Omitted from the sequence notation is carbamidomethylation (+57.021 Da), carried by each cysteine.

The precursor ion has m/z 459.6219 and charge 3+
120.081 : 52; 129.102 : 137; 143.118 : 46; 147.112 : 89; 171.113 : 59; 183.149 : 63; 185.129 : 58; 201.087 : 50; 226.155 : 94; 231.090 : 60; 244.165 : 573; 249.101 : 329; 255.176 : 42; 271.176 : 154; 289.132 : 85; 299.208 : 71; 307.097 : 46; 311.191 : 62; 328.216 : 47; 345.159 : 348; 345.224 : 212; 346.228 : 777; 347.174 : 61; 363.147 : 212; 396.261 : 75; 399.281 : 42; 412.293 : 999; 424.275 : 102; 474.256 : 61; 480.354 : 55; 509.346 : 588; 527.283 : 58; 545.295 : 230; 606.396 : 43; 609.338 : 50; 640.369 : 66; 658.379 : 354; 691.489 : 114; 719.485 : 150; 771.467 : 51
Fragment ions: {"129.102": "y1-18", "143.118": "internal-GI-28", "147.112": "y1", "171.113": "internal-GI", "185.129": "internal-LA", "201.087": "internal-AE", "226.155": "y2-18", "244.165": "y2", "255.176": "b5^2", "299.208": "b3", "412.293": "b4", "474.256": "y4", "509.346": "b5", "527.283": "y5-18", "545.295": "y5", "606.396": "b6", "640.369": "y6-18", "658.379": "y6", "691.489": "a7", "719.485": "b7", "771.467": "y7"}
Assignment: KGILPPILAETPK, probability 0.99
Elemental formula: C65H113N15O17
Monoisotopic mass: 1375.8439 Da
Error: -0.0 ppm
Backbone bonds with an ion: 9 of 12
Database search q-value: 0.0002
From protein: Mitochondrial 2-oxodicarboxylate carrier (slc-25a21, O62347)
Position in protein: 62-74
Specificity: one end was not made by the enzyme

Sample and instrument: Source species: Caenorhabditis elegans. Experimental condition: strain: syp-4::ha(ie29); gfp::cosa-1(meIs8); genotype: HA-tagged SYP-4, GFP-tagged COSA-1; material: meiotic nuclei from germline; time: young adult (48 hours after L1); medium: peptone-enriched nematode growth medium with E. coli OP50; treatment: bait: anti-HA antibody (SYP-4::HA); extract: anti-HA immunoprecipitation, in-gel digestion. The protease used was chymotrypsin.